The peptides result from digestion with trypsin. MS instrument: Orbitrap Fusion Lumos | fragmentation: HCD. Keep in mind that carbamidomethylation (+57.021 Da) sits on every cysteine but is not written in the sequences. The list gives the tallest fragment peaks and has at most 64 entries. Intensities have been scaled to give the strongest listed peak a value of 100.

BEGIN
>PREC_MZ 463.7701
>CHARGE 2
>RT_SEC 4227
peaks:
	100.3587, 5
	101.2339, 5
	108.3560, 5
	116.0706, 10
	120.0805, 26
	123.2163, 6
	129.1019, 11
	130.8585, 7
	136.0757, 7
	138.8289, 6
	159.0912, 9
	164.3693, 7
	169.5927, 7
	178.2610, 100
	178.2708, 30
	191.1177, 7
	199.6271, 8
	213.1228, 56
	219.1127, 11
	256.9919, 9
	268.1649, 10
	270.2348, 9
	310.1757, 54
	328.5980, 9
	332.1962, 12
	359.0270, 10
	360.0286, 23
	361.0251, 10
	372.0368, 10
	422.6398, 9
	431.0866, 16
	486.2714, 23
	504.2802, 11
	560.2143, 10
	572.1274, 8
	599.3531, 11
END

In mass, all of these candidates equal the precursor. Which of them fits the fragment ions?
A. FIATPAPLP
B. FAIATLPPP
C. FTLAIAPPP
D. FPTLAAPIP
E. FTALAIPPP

B
The matched b and y ions number 2 for A, 6 for B, 3 for C, 1 for D and 4 for E.

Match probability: 99%
Annotated peaks: 116.0706: y(1); 213.1228: y(2); 310.1757: y(3); 219.1127: b(2); 332.1962: b(3); 504.2802: b(5); 486.2714: b(5)-H2O; 599.3531: b(6)-H2O; 191.1177: a(2); 120.0805: imm F